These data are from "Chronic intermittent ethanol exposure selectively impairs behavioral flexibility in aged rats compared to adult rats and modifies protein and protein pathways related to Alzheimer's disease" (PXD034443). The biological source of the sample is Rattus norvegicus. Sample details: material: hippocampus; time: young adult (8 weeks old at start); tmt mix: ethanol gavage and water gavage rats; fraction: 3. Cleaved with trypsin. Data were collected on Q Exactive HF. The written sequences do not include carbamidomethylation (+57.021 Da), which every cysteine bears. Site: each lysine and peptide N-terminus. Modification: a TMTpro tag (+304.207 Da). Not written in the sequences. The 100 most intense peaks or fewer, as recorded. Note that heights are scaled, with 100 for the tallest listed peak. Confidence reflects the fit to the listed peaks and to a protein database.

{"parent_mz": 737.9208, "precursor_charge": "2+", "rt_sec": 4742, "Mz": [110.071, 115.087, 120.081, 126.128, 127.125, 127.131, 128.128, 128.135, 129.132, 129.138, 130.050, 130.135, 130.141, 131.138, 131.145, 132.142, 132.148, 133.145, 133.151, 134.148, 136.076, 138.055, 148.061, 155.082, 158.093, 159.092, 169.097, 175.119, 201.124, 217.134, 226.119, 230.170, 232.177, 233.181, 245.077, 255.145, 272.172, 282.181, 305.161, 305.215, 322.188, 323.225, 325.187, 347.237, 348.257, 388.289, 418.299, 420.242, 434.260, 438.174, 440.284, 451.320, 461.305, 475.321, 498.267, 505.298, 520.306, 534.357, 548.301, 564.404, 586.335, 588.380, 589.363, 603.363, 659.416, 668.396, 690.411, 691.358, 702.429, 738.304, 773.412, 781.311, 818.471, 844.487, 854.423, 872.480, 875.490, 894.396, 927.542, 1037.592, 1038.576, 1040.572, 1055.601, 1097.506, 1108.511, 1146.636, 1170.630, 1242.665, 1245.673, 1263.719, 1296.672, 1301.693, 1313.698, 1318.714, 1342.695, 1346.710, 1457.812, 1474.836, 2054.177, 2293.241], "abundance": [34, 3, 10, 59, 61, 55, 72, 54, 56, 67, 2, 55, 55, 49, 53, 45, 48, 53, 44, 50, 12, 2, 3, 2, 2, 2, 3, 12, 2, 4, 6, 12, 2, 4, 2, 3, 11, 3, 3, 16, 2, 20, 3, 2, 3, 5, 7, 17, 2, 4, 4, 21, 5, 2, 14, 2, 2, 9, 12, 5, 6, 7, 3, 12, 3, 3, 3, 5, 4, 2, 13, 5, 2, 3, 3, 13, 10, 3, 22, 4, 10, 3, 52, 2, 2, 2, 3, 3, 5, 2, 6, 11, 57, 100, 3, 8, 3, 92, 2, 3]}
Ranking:
1. DQPQVPAIFR, probability 99%
Mods: only the fixed ones
Calculated mass: 1473.8265 Da
Precursor error: +0.4 ppm
Matched intensity: 71%
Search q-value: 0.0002
Assigned peaks: [(120.081, "imm(F)"), (126.128, "tag reporter"), (127.125, "tag reporter"), (127.131, "tag reporter"), (128.128, "tag reporter"), (128.135, "tag reporter"), (129.132, "tag reporter"), (129.138, "tag reporter"), (130.135, "tag reporter"), (130.141, "tag reporter"), (131.138, "tag reporter"), (131.145, "tag reporter"), (132.142, "tag reporter"), (132.148, "tag reporter"), (133.145, "tag reporter"), (133.151, "tag reporter"), (134.148, "tag reporter"), (158.093, "y(1)-NH3"), (175.119, "y(1)"), (282.181, "int(PAI)"), (305.161, "y(2)-NH3"), (305.215, "whole tag"), (322.188, "y(2)"), (325.187, "int(PQV)"), (420.242, "b(1)"), (520.306, "a(2)"), (548.301, "b(2)"), (586.335, "y(5)-NH3"), (603.363, "y(5)"), (702.429, "y(6)"), (773.412, "b(4)"), (844.487, "a(5)"), (872.480, "b(5)"), (927.542, "y(8)"), (1038.576, "y(9)-NH3"), (1040.572, "b(7)"), (1055.601, "y(9)"), (1474.836, "precursor")]